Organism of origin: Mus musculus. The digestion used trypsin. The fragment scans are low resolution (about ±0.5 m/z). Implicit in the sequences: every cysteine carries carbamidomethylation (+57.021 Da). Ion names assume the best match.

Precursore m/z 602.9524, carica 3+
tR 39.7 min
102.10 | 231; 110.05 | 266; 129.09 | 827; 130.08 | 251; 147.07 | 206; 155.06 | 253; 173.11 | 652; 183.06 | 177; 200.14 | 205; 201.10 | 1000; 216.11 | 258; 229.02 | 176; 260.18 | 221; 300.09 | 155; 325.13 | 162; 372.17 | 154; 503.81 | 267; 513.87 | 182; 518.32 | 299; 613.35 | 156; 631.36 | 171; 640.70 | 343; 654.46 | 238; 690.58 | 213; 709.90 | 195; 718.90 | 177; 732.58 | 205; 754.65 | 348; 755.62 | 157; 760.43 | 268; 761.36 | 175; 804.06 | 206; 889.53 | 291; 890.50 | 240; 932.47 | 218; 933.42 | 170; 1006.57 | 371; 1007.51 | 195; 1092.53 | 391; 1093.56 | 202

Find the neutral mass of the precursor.
1805.835 Da, from (m/z − 1.00728) × 3.

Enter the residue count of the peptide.
The peptide has 16 residues.

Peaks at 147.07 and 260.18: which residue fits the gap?
A gap of 113.11 fits leucine or isoleucine (L/I), residue mass 113.08.

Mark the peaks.
129.09 y1-H2O, 147.07 y1, 173.11 a2, 183.06 b2-H2O, 201.10 b2, 260.18 y2, 300.09 b3, 518.32 y4, 654.46 y11(2+), 709.90 b13(2+) or y12-H2O(2+), 718.90 y12(2+), 754.65 y13(2+), 760.43 y6, 804.06 y14(2+), 932.47 y8 or b9, 1092.53 y9, 1093.56 y9 13C

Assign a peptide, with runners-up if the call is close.
AEVAESKCGDLEEELK
Assignment confidence: secure